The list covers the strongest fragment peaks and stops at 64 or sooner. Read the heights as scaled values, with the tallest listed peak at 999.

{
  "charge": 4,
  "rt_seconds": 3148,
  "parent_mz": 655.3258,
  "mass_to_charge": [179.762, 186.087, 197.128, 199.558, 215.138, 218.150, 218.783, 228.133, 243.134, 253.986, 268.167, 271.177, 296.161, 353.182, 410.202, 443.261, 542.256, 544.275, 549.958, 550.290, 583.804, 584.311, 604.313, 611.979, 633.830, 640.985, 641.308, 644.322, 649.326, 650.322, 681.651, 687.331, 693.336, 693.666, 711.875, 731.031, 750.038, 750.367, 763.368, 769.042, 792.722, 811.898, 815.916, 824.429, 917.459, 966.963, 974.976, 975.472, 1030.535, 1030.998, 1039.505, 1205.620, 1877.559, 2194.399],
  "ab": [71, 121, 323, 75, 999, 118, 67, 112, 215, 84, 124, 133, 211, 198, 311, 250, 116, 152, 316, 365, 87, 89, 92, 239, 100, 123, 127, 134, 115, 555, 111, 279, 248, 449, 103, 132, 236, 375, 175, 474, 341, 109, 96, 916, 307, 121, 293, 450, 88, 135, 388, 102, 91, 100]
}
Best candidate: ELAGGLEDGEPQQKRAHTEEPQAK (99%)
Formula: C109H176N34O41
Error: +0.3 ppm
Cleavages seen: 12 of 23
Source protein: Zinc phosphodiesterase ELAC protein 2 (ELAC2, Q9BQ52)
Stretches of unproven order: E1-L2, G9-E10, P11-Q12, Q13-K14, R15-E20, P21-Q22, A23-K24
Labelled peaks:
ion	m/z
a2	215.14
y14 2+	824.43
y17 3+	650.32
y21 3+	769.04
y17 2+ iso1	975.47
y18 3+ iso1	693.67
y18 2+	1039.51
y20 3+ iso1	750.37
y14 3+ iso1	550.29
y22 3+	792.72
y14 3+	549.96
b5-H2O	410.20
y16 2+	917.46
y17 2+	974.98
y4	443.26
y18 3+	693.34
y16 3+	611.98
y20 3+	750.04
b2	243.13
b3-H2O	296.16
b4-H2O	353.18
y18-NH3 2+	1031.00
y19 3+	731.03
internal-AGG	186.09
y2	218.15
internal-GGL	228.13
y12 2+	711.88
y14-NH3 2+	815.92
y10 2+ iso1	584.31
y10 2+	583.80

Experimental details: Species listed for the study: Homo sapiens and Mus musculus. For digestion, trypsin was used. MS instrument: Q Exactive.